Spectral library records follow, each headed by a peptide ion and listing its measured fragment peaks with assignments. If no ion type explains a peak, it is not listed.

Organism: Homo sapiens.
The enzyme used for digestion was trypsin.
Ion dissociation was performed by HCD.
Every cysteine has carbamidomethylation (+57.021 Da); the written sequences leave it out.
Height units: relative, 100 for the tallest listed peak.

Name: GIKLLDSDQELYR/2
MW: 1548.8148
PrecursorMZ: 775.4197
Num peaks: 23
129.113 7 immonium R
136.076 20 immonium Y
143.118 20 a2+
171.114 5 b2+
175.120 26 y1+
242.188 6 internal IK
281.199 22 b3-H2O+
299.210 4 b3+
338.184 10 y2+
394.284 52 b4-H2O+
412.294 71 b4+
451.269 24 y3+
470.298 6 internal KLLD
525.378 17 b5+
580.310 5 y4+
640.408 6 b6+
690.363 9 y11++
691.347 17 y5-NH3+
708.372 77 y5+
910.432 82 y7+
1025.458 64 y8+
1138.541 100 y9+
1251.639 51 y10+
Certainty: 99%

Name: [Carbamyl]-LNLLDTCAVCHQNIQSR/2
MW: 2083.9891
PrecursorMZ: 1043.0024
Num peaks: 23
157.097 8 b1+
228.134 22 internal NL
271.140 99 b2+
356.229 15 a3+
384.226 74 b3+
390.210 41 y3+
497.308 19 b4+
617.339 17 y5+
713.387 13 b6+
737.336 61 y12++
745.398 46 y6+
851.401 12 y14++
882.457 58 y7+
964.951 38 y16++
1034.493 86 precursor-NH3++
1141.555 58 y9+
1212.595 41 y10+
1372.623 46 y11+
1456.651 22 y12-NH3+
1473.665 40 y12+
1588.691 100 y13+
1695.789 15 b14+
1701.773 45 y14+
Certainty: 99%

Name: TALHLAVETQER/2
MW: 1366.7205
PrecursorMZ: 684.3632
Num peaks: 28
110.071 25 immonium H
145.097 3 a2+
173.092 12 b2+
175.118 16 y1+
223.154 9 internal LH-CO
251.149 23 internal LH
286.175 5 b3+
322.186 5 internal ALH
364.235 2 internal LHL
395.238 17 a4+
423.233 38 b4+
435.269 2 internal ALHL
508.324 11 a5+
518.312 6 b5-H2O+
532.775 2 y9-H2O++
533.268 14 y4+
536.319 29 b5+
541.782 50 y9++
598.324 12 y10++
607.355 12 b6+
662.307 19 y5+
675.361 7 precursor-H2O++
706.424 3 b7+
761.377 31 y6+
832.413 100 y7+
835.463 2 b8+
945.497 77 y8+
1082.551 20 y9+
Certainty: 99%

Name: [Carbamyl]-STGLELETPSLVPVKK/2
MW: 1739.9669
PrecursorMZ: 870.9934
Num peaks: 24
129.103 13 y1-H2O+
147.113 7 y1+
171.113 4 internal GL
214.082 3 b2-H2O+
243.134 8 internal LE
271.104 26 b3-H2O+
275.207 13 y2+
289.114 35 b3+
325.224 10 internal PVK
401.203 10 internal TGLE
402.199 23 b4+
471.329 100 y4+
513.230 4 b5-H2O+
531.242 27 b5+
570.399 8 y5+
644.329 13 b6+
773.372 7 b7+
862.473 8 precursor-NH3++
867.570 50 y8+
968.619 36 y9+
1079.645 10 y10-H2O+
1097.657 38 y10+
1210.745 34 y11+
1339.788 24 y12+
Certainty: 99%